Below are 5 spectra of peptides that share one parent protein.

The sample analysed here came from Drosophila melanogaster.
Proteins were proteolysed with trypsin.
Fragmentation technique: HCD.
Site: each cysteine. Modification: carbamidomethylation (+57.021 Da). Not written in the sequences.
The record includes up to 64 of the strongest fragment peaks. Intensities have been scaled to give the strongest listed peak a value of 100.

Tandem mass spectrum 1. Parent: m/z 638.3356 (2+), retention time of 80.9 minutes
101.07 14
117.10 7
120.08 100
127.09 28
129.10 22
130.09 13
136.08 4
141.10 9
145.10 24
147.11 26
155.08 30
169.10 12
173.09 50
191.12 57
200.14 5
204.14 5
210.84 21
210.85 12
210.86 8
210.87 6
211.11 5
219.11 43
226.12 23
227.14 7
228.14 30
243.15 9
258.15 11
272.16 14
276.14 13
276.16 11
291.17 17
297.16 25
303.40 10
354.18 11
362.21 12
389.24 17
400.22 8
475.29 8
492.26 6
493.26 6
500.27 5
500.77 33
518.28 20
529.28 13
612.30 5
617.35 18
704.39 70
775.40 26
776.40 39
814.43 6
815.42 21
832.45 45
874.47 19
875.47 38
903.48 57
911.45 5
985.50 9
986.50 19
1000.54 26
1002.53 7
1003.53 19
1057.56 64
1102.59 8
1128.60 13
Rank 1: FAGPAQSVELEK (0.99)
Identified fragments:
101.07 14 immonium Q
117.10 7 ?
120.08 100 immonium F
127.09 28 int. GP-CO
129.10 22 y1-H2O
130.09 13 y1-NH3
136.08 4 ?
141.10 9 int. PA-CO
145.10 24 ?
147.11 26 y1
155.08 30 int. GP
169.10 12 int. PA
173.09 50 ?
191.12 57 a2
200.14 5 ?
204.14 5 ?
210.84 21 ?
210.85 12 ?
210.86 8 ?
210.87 6 ?
211.11 5 ?
219.11 43 b2
226.12 23 int. AGP
227.14 7 ?
228.14 30 ?
243.15 9 ?
258.15 11 y2-H2O
272.16 14 ?
276.14 13 b3
276.16 11 y2
291.17 17 ?
297.16 25 int. PAQ
303.40 10 ?
354.18 11 int. GPAQ
362.21 12 ?
389.24 17 y3
400.22 8 ?
475.29 8 ?
492.26 6 y9-NH3 2+
493.26 6 ?
500.27 5 y4-H2O
500.77 33 y9 2+
518.28 20 y4
529.28 13 y10 2+
612.30 5 int. PAQSVE
617.35 18 y5
704.39 70 y6
775.40 26 ?
776.40 39 ?
814.43 6 y7-H2O
815.42 21 y7-NH3
832.45 45 y7
874.47 19 ?
875.47 38 ?
903.48 57 y8
911.45 5 ?
985.50 9 ?
986.50 19 ?
1000.54 26 y9
1002.53 7 ?
1003.53 19 ?
1057.56 64 y10
1102.59 8 ?
1128.60 13 y11

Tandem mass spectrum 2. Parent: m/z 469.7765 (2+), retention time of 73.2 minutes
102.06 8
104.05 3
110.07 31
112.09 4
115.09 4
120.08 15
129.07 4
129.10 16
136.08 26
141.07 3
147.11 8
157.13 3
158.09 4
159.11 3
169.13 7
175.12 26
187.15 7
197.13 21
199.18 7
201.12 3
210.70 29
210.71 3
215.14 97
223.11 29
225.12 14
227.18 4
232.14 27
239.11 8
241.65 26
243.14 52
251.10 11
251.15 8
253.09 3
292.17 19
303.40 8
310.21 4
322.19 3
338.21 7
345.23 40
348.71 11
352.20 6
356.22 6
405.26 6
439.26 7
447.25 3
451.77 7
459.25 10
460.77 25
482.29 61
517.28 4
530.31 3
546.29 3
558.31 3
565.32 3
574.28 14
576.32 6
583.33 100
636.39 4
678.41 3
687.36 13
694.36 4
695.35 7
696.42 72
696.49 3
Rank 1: ELLTHLGR (0.99)
Identified fragments:
102.06 8 a1
104.05 3 ?
110.07 31 immonium H
112.09 4 immonium R-NH3
115.09 4 ?
120.08 15 ?
129.07 4 ?
129.10 16 ?
136.08 26 ?
141.07 3 ?
147.11 8 ?
157.13 3 ?
158.09 4 y1-NH3
159.11 3 ?
169.13 7 ?
175.12 26 y1
187.15 7 ?
197.13 21 ?
199.18 7 int. LL-CO
201.12 3 ?
210.70 29 ?
210.71 3 ?
215.14 97 a2
223.11 29 ?
225.12 14 b2-H2O
227.18 4 int. LL
232.14 27 y2
239.11 8 int. TH
241.65 26 y4 2+
243.14 52 b2
251.10 11 ?
251.15 8 int. HL
253.09 3 ?
292.17 19 y5 2+
303.40 8 ?
310.21 4 ?
322.19 3 ?
338.21 7 b3-H2O
345.23 40 y3
348.71 11 y6 2+
352.20 6 int. LTH
356.22 6 b3
405.26 6 y7 2+
439.26 7 b4-H2O
447.25 3 ?
451.77 7 ?
459.25 10 ?
460.77 25 prec-H2O 2+
482.29 61 y4
517.28 4 ?
530.31 3 ?
546.29 3 ?
558.31 3 ?
565.32 3 y5-H2O
574.28 14 ?
576.32 6 b5-H2O
583.33 100 y5
636.39 4 ?
678.41 3 y6-H2O
687.36 13 ?
694.36 4 ?
695.35 7 ?
696.42 72 y6
696.49 3 ?

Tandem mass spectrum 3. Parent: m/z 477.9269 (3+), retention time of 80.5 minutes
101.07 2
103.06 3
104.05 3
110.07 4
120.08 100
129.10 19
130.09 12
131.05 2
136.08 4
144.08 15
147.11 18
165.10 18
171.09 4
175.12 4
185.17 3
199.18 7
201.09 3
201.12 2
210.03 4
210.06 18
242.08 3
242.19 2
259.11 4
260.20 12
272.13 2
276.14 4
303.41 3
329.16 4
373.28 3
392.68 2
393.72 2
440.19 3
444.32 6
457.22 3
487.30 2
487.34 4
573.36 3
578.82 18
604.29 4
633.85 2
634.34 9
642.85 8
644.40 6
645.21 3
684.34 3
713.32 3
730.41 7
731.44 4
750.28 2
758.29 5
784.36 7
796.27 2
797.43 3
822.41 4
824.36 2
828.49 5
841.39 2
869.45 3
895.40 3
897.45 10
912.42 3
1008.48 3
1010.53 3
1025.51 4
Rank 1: FQGRDPSAEALLK (0.99)
Identified fragments:
101.07 2 immonium Q
103.06 3 ?
104.05 3 ?
110.07 4 ?
120.08 100 immonium F
129.10 19 y1-H2O
130.09 12 y1-NH3
131.05 2 ?
136.08 4 ?
144.08 15 ?
147.11 18 y1
165.10 18 ?
171.09 4 ?
175.12 4 ?
185.17 3 ?
199.18 7 ?
201.09 3 int. AE
201.12 2 ?
210.03 4 ?
210.06 18 ?
242.08 3 ?
242.19 2 y2-H2O
259.11 4 b2-NH3
260.20 12 y2
272.13 2 int. AEA
276.14 4 b2
303.41 3 ?
329.16 4 int. GRD
373.28 3 y3
392.68 2 ?
393.72 2 ?
440.19 3 ?
444.32 6 y4
457.22 3 int. QGRD
487.30 2 ?
487.34 4 ?
573.36 3 y5
578.82 18 y11 2+
604.29 4 b5
633.85 2 y12-H2O 2+
634.34 9 y12-NH3 2+
642.85 8 y12 2+
644.40 6 y6
645.21 3 ?
684.34 3 ?
713.32 3 ?
730.41 7 ?
731.44 4 y7
750.28 2 ?
758.29 5 ?
784.36 7 ?
796.27 2 ?
797.43 3 ?
822.41 4 ?
824.36 2 ?
828.49 5 y8
841.39 2 ?
869.45 3 ?
895.40 3 ?
897.45 10 ?
912.42 3 ?
1008.48 3 ?
1010.53 3 ?
1025.51 4 ?

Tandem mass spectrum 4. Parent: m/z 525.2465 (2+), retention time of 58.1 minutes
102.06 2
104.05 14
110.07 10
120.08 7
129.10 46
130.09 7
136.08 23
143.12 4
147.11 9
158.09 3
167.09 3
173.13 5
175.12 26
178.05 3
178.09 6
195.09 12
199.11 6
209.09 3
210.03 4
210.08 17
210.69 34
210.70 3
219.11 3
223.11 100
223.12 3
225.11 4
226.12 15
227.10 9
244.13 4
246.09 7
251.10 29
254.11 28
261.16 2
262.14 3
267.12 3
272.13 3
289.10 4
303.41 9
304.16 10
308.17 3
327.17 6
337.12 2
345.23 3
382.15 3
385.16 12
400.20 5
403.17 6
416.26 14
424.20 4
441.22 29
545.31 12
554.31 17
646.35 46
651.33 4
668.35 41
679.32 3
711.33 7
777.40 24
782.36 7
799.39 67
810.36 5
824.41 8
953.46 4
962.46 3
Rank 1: SYMNIHER (0.99)
Identified fragments:
102.06 2 immonium E
104.05 14 immonium M
110.07 10 immonium H
120.08 7 ?
129.10 46 ?
130.09 7 ?
136.08 23 immonium Y
143.12 4 ?
147.11 9 ?
158.09 3 y1-NH3
167.09 3 ?
173.13 5 ?
175.12 26 y1
178.05 3 ?
178.09 6 ?
195.09 12 ?
199.11 6 ?
209.09 3 ?
210.03 4 ?
210.08 17 ?
210.69 34 ?
210.70 3 ?
219.11 3 ?
223.11 100 a2
223.12 3 ?
225.11 4 ?
226.12 15 ?
227.10 9 ?
244.13 4 ?
246.09 7 int. MN
251.10 29 b2
254.11 28 ?
261.16 2 ?
262.14 3 ?
267.12 3 ?
272.13 3 ?
289.10 4 ?
303.41 9 ?
304.16 10 y2
308.17 3 ?
327.17 6 ?
337.12 2 ?
345.23 3 ?
382.15 3 b3
385.16 12 ?
400.20 5 y6 2+
403.17 6 ?
416.26 14 ?
424.20 4 y3-NH3
441.22 29 y3
545.31 12 ?
554.31 17 y4
646.35 46 ?
651.33 4 y5-NH3
668.35 41 y5
679.32 3 ?
711.33 7 ?
777.40 24 ?
782.36 7 y6-NH3
799.39 67 y6
810.36 5 ?
824.41 8 ?
953.46 4 ?
962.46 3 y7

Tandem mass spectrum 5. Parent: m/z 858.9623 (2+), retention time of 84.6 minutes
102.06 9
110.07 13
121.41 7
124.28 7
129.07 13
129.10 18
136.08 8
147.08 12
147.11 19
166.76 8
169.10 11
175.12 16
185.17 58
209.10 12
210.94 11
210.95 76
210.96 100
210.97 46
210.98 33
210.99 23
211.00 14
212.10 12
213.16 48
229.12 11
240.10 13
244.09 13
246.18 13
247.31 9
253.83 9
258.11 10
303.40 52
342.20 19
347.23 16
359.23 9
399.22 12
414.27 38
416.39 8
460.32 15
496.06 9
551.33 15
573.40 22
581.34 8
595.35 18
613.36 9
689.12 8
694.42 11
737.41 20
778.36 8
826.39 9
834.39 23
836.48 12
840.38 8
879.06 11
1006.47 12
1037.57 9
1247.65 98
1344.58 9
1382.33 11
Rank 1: IVEQPNAEVWHPAVK (0.99)
Identified fragments:
102.06 9 immonium E
110.07 13 immonium H
121.41 7 ?
124.28 7 ?
129.07 13 ?
129.10 18 y1-H2O
136.08 8 ?
147.08 12 ?
147.11 19 y1
166.76 8 ?
169.10 11 ?
175.12 16 ?
185.17 58 a2
209.10 12 ?
210.94 11 ?
210.95 76 ?
210.96 100 ?
210.97 46 ?
210.98 33 ?
210.99 23 ?
211.00 14 ?
212.10 12 ?
213.16 48 b2
229.12 11 ?
240.10 13 ?
244.09 13 ?
246.18 13 y2
247.31 9 ?
253.83 9 ?
258.11 10 ?
303.40 52 ?
342.20 19 b3
347.23 16 ?
359.23 9 ?
399.22 12 ?
414.27 38 y4
416.39 8 ?
460.32 15 ?
496.06 9 ?
551.33 15 y5
573.40 22 ?
581.34 8 ?
595.35 18 ?
613.36 9 ?
689.12 8 ?
694.42 11 ?
737.41 20 y6
778.36 8 ?
826.39 9 ?
834.39 23 ?
836.48 12 y7
840.38 8 ?
879.06 11 ?
1006.47 12 ?
1037.57 9 ?
1247.65 98 y11
1344.58 9 ?
1382.33 11 ?

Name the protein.
LD37516p (Dmel\CG11771, Q9VC06).

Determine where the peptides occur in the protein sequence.
SYMNIHER (132-139), ELLTHLGR (196-203), FAGPAQSVELEK (344-355), IVEQPNAEVWHPAVK (418-432), FQGRDPSAEALLK (704-716).

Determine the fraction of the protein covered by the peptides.
Residue count: 56 covered of 730 total (8%).